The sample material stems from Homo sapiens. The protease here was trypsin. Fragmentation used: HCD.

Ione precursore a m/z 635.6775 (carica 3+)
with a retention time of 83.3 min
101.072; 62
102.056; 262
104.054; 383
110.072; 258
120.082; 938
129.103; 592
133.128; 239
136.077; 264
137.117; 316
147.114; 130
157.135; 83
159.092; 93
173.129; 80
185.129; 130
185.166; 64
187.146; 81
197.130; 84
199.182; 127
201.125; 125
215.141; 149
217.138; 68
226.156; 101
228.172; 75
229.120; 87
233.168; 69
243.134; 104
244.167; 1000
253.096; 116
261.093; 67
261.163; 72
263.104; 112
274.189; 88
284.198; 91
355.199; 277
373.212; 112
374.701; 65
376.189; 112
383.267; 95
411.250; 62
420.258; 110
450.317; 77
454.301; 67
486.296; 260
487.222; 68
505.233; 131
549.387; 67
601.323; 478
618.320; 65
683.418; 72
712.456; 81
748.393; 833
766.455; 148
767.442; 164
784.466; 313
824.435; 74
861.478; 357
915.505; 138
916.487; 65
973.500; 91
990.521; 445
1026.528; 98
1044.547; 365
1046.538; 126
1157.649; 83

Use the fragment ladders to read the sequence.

The precursor ion at m/z 635.6775 carries charge 3+, so its neutral mass is 1904.011 Da.

Beginning at water plus a proton (19.018), read the y ions from the C-terminus:
y1 147.114: +128.096 = K
y2 244.167: +97.053 = P
y3 373.212: +129.045 = E
y4 486.296: +113.084 = L/I
y5 601.323: +115.027 = D
y6 748.393: +147.070 = F
y7 861.478: +113.085 = L/I
y8 990.521: +129.043 = E
Last y ion to MH+: 914.50 = unidentified residues

The b ions, taken from the N-terminus, build up from a proton (1.007):
b2 228.172: +227.165 = tentatively K + V, order unknown
b ion 683.418: +455.246 = unidentified residues
b ion 784.466: +101.048 = T
b ion 915.505: +131.039 = M
b ion 1044.547: +129.042 = E

The steps fix <227.165><455.246>TMELFDLEPK, where a mass stands for residues that they leave open. Read L as L or I.

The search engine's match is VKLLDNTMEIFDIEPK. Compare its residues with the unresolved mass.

VK accounts for the 227.165 gap (calc. 227.163).
LLDN accounts for the 455.246 gap (calc. 455.238).
The peptide's calculated mass is 1903.997 Da.

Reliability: 0.99
Interpreted peaks: 147.114 y1 +K | 244.167 y2 +P | 373.212 y3 +E | 486.296 y4 +I | 601.323 y5 +D | 748.393 y6 +F | 374.701 y6++ | 861.478 y7 +I | 990.521 y8 +E | 228.172 b2 +VK | 683.418 b6 | 784.466 b7 +T | 915.505 b8 +M | 1044.547 b9 +E | 129.103 y1-H2O | 226.156 y2-H2O | 355.199 y3-H2O | 973.500 y8-NH3 | 766.455 b7-H2O | 767.442 b7-NH3 | 1026.528 b9-H2O | 201.125 LD-CO internal | 215.141 EI-CO internal | 229.120 LD internal | 233.168 IF-CO internal | 243.134 EI internal | 261.093 ME internal | 261.163 IF internal | 263.104 FD internal | 376.189 IFD internal | 505.233 EIFD internal | 102.056 Imm-E | 104.054 Imm-M | 120.082 Imm-F